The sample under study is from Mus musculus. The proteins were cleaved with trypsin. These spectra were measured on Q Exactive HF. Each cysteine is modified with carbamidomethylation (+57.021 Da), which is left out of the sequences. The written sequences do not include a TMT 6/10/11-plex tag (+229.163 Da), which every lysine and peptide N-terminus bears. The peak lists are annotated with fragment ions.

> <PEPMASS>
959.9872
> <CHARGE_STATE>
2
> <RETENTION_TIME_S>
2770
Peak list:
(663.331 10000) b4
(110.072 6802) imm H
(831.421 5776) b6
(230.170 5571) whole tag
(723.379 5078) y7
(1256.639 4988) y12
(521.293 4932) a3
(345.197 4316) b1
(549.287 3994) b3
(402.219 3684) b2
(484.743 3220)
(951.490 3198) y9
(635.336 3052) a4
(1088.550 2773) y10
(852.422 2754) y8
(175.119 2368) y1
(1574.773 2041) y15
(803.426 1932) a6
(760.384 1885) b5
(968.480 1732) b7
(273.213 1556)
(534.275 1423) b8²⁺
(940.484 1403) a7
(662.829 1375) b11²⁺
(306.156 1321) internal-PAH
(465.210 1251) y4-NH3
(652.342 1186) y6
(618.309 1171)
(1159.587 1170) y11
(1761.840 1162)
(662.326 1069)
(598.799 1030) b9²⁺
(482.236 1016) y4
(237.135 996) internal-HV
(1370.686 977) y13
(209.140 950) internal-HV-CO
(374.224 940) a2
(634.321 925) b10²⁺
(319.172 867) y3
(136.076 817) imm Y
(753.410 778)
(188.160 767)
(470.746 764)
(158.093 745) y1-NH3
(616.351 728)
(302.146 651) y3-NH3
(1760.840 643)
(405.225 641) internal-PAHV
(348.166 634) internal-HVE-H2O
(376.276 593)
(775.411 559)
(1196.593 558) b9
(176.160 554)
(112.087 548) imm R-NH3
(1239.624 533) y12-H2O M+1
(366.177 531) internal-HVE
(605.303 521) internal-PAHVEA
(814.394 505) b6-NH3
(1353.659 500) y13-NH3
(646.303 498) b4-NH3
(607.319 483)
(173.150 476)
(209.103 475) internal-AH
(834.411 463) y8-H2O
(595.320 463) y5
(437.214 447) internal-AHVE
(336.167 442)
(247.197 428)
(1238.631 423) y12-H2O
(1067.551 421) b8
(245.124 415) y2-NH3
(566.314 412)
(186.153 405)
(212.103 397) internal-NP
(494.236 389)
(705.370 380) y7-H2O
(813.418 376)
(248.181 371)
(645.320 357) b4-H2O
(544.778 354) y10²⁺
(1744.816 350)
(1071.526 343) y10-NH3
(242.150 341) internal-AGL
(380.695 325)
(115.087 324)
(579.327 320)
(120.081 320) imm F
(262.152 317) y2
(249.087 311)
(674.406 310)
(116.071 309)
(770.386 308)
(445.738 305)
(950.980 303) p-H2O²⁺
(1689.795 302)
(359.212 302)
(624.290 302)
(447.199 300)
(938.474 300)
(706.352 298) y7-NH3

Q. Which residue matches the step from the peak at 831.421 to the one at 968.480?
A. The residue matching the gap of 137.059 is histidine (H), residue mass 137.059.

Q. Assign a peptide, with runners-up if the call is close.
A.
1. DGFNPAHVEAGLYGSR [0.99]

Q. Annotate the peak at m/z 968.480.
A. The peak at m/z 968.480 is b7: the first 7 residues (DGFNPAH), charge 1+.